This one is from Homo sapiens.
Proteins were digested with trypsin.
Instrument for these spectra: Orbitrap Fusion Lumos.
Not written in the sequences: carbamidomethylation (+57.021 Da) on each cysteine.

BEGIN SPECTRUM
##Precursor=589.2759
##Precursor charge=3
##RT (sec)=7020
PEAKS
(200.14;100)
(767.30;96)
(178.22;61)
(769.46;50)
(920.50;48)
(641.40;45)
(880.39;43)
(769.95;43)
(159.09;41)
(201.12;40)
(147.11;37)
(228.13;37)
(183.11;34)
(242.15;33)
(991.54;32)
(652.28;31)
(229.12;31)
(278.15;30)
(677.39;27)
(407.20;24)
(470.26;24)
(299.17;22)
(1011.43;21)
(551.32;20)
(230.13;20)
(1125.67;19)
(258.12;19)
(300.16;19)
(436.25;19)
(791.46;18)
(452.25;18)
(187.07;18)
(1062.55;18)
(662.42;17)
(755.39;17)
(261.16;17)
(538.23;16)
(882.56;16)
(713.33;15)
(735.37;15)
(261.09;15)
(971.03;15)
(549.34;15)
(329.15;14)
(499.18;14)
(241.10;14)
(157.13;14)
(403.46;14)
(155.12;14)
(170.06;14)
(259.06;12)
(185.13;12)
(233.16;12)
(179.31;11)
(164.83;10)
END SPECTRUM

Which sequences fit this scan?
1. EVLQVGEMIDNMEMK - 0.99

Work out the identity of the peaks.
147.11	y1
201.12	a2
229.12	b2
278.15	y2
407.20	y3
452.25	b4-H2O
470.26	b4
551.32	b5-H2O
652.28	y5
755.39	b7
767.30	y6
880.39	y7
1011.43	y8

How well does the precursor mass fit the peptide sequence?
Using the theoretical m/z of 589.2772, one obtains an error of -2.1 ppm.

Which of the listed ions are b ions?
b2, b4 and b7.

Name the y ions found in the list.
y1, y2, y3, y5, y6, y7 and y8.